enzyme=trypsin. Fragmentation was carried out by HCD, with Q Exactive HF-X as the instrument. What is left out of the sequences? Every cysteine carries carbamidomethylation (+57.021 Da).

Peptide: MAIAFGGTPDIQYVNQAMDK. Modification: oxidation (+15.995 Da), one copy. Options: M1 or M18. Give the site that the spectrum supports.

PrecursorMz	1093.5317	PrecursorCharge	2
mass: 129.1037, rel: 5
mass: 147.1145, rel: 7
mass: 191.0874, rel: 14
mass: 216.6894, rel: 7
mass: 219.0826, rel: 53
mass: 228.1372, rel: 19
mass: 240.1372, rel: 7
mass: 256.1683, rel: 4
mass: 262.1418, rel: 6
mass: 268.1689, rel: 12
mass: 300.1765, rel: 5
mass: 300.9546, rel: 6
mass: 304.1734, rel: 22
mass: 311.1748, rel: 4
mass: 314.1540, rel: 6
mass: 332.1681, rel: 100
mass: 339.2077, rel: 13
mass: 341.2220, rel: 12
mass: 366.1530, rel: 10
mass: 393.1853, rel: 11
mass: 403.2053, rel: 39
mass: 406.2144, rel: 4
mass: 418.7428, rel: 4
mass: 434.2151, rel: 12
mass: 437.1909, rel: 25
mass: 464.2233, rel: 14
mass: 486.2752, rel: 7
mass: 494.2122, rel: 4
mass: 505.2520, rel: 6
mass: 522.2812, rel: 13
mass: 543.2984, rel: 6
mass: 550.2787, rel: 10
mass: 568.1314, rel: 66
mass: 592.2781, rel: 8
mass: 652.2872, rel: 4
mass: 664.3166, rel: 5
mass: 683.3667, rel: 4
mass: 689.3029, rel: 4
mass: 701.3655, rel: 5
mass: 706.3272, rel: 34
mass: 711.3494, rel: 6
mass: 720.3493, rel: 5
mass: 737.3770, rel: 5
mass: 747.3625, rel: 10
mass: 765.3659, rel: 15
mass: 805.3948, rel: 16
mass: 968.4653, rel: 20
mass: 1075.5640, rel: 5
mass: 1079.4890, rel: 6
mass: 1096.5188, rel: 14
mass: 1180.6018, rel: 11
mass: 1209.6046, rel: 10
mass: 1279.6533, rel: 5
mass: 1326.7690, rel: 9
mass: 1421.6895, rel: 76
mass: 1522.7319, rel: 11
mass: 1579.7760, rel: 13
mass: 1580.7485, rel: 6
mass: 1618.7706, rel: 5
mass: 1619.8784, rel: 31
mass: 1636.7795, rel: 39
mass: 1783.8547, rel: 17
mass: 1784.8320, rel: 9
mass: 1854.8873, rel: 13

Localized to M1: M(ox)AIAFGGTPDIQYVNQAMDK. The modification must be on M1, not on M18, to fit b2 at 219.0826, b3 at 332.1681 and y12 at 1421.6895.

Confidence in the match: 99%
Peak assignments:
| m/z | ion |
|---|---|
| 129.1037 | y1-18 |
| 147.1145 | y1 |
| 191.0874 | a2 |
| 219.0826 | b2 |
| 256.1683 | internal AIA |
| 262.1418 | y2 |
| 268.1689 | b3-64 |
| 304.1734 | a3 |
| 314.1540 | b3-18 |
| 332.1681 | b3 |
| 339.2077 | b4-64 |
| 393.1853 | y3 |
| 403.2053 | b4 |
| 464.2233 | y4 |
| 486.2752 | b5-64 |
| 522.2812 | a5 |
| 543.2984 | b6-64 |
| 550.2787 | b5 |
| 592.2781 | y5 |
| 664.3166 | b7 |
| 689.3029 | y6-17 |
| 701.3655 | b8-64 |
| 706.3272 | y6 |
| 711.3494 | y12^2 |
| 737.3770 | a8 |
| 747.3625 | b8-18 |
| 765.3659 | b8 |
| 805.3948 | y7 |
| 968.4653 | y8 |
| 1079.4890 | y9-17 |
| 1096.5188 | y9 |
| 1209.6046 | y10 |
| 1421.6895 | y12 |
| 1522.7319 | y13 |
| 1579.7760 | y14 |
| 1618.7706 | y15-18 |
| 1636.7795 | y15 |
| 1783.8547 | y16 |
| 1854.8873 | y17 |